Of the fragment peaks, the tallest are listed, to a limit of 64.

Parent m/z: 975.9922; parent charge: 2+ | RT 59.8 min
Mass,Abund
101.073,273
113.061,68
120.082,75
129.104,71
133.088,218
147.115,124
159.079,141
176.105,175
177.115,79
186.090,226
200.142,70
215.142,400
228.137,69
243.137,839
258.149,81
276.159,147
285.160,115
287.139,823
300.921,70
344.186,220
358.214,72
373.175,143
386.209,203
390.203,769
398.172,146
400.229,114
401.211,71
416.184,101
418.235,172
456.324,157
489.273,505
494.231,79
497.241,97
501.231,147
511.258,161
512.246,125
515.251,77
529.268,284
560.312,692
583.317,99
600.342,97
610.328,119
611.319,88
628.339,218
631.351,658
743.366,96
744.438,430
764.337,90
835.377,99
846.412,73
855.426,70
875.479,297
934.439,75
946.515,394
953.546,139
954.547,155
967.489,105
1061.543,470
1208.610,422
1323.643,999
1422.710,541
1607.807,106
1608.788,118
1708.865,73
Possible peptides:
#1 LETGQVDFDAMLAAVNEK (prob. 0.99)
Elemental formula: C84H135N21O30S | Theoretical neutral mass: 1949.9404 Da | Precursor error: +15.1 ppm | Explained intensity: 81% | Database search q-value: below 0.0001 | Precursor neutral mass: 1949.970 Da
Peak identities: {"147.12": "y1", "276.16": "y2", "390.20": "y3", "489.27": "y4", "560.31": "y5", "631.35": "y6", "744.44": "y7", "875.48": "y8", "946.52": "y9", "1061.54": "y10", "1208.61": "y11", "1323.64": "y12", "1422.71": "y13", "1607.81": "y15", "243.14": "b2", "344.19": "b3", "401.21": "b4", "529.27": "b5", "628.34": "b6", "743.37": "b7", "129.10": "y1-H2O", "258.15": "y2-H2O", "373.18": "y3-NH3", "846.41": "y16-NH3^2", "511.26": "b5-H2O", "512.25": "b5-NH3", "610.33": "b6-H2O", "215.14": "a2", "600.34": "a6", "159.08": "internal TG", "186.09": "internal GQ", "200.14": "internal QV-CO", "228.14": "internal QV", "285.16": "internal GQV", "287.14": "internal TGQ", "386.21": "internal TGQV", "416.18": "internal ETGQ", "101.07": "imm. Q", "120.08": "imm. F"}

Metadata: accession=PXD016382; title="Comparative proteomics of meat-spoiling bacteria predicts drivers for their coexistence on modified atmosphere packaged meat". Conditions of this sample: material: bacterial cells; medium: meat simulation medium; time: exponential growth phase. The enzyme used for digestion was trypsin. Instrument: Q Exactive HF-X, HCD.